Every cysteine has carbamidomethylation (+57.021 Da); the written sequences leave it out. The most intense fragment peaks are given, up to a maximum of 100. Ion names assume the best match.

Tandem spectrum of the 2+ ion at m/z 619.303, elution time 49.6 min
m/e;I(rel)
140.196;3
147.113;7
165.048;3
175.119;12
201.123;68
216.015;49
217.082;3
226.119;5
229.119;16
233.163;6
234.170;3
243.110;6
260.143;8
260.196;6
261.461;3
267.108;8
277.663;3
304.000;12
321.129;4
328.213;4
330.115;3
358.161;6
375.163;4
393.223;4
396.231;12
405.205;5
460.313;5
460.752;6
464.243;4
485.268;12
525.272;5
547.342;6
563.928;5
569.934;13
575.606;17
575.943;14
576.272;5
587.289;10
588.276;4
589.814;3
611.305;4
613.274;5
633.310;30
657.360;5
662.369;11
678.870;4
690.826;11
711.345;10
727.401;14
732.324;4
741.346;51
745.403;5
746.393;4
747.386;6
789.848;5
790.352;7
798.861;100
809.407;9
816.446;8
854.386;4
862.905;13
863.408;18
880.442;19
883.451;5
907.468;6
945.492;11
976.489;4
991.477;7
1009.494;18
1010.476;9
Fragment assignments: y1 at 147.113, y2 at 260.196, y4 at 460.313, y5 at 547.342, y6 at 662.369, y7 at 809.407, y7^2 at 405.205, y8 at 880.442, y9 at 1009.494, b2 at 229.119, b3 at 358.161, y8-CH4SO at 816.446, y8-NH3 at 863.408, y9-CH4SO at 945.492, y9-H2O at 991.477, a2 at 201.123
Candidates, best first:
#1 DIEAM[+15.9949]DSSILK, probability 99%
Molecular formula: C51H88N12O21S; Calculated mass: 1236.5908 Da; Share of listed intensity explained: 28%; Backbone bonds with an ion: 8 of 10; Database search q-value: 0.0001; Residues the ladder does not order: D1-I2, S8-I9

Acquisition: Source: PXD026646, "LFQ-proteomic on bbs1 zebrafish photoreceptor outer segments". Organism(s): Danio rerio. Sample details: material: photoreceptor outer segments (retina); genotype: bbs1 knockout; time: adult, 5 months; extract: sucrose gradient enriched outer segments. Protease: trypsin. Mass spectrometer: Q Exactive HF. Fragmentation method: HCD.